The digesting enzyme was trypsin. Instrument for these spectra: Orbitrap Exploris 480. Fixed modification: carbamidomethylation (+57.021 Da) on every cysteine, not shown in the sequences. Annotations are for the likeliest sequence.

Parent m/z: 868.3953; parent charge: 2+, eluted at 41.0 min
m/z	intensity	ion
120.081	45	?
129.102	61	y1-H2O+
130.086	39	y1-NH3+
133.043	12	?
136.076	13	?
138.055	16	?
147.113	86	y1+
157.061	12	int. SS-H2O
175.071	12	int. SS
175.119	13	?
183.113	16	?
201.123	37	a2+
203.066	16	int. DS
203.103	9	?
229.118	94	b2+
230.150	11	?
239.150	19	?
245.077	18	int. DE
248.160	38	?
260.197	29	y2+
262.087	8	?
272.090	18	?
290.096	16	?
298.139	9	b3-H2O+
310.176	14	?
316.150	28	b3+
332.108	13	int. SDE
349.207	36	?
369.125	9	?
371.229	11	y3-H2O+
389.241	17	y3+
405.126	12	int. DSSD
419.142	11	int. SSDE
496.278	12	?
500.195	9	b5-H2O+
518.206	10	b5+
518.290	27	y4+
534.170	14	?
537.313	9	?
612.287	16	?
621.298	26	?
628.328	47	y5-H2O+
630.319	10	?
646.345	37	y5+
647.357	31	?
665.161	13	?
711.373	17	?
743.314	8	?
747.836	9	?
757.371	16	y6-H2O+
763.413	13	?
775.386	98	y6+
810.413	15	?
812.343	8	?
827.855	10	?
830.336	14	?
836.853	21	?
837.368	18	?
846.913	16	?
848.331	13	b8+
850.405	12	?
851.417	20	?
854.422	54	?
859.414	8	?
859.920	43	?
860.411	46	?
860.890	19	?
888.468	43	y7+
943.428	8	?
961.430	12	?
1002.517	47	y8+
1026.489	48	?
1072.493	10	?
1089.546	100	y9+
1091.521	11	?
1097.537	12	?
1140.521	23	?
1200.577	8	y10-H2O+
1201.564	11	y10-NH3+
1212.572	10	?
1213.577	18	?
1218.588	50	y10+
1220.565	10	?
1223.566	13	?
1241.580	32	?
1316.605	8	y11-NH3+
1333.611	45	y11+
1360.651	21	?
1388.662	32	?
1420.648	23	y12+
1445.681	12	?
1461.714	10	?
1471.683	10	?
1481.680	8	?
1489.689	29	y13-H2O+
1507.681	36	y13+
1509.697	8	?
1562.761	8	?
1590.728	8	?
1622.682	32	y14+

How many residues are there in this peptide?
The peptide is 15 residues long.

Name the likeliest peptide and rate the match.
IDSSDESNIEQEEIK, 99%

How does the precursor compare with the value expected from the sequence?
The expected m/z is 868.3971, making the error -2.0 ppm.